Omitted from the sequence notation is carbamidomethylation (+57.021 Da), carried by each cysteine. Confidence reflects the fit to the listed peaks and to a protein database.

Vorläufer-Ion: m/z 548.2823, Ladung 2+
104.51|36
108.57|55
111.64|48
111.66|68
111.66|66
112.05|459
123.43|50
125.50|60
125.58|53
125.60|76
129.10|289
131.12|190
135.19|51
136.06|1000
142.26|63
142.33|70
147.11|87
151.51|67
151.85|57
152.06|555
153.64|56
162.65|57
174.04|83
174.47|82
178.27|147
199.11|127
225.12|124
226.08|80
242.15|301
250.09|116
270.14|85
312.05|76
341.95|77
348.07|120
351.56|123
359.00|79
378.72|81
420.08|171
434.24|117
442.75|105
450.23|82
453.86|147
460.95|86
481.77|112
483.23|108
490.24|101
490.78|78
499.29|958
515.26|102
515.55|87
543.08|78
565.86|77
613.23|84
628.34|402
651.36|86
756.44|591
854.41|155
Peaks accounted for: 147.11 y1 +K; 613.23 y5; 854.41 y7 +KL; 242.15 b2 +LQ; 129.10 y1-H2O; 515.26 y5-H3PO4; 628.34 y6-H3PO4; 756.44 y7-H3PO4; 378.72 y7-H3PO4(2+); 442.75 y8-H3PO4(2+); 483.23 y8-NH3(2+); 225.12 b2-NH3; 499.29 precursor-H3PO4(2+)
Rank 1: LQKLS[Phospho]ANNK
Estimated confidence: 99%
Modifications: phosphorylation on S5 | Elemental formula: C43H79N14O17P | Precursor error: +1.4 ppm | Cleavages seen: 3 of 8 | Observed mass: 1094.550 Da | Stretches of unproven order: L1-Q2, K3-L4, S5-N8

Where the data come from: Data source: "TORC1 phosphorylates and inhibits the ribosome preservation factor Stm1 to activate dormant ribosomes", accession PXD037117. The study covers Saccharomyces cerevisiae and Homo sapiens. Sample conditions: extract: phosphopeptides (Fe(III)-IMAC enrichment). Instrument used: Orbitrap Fusion Lumos.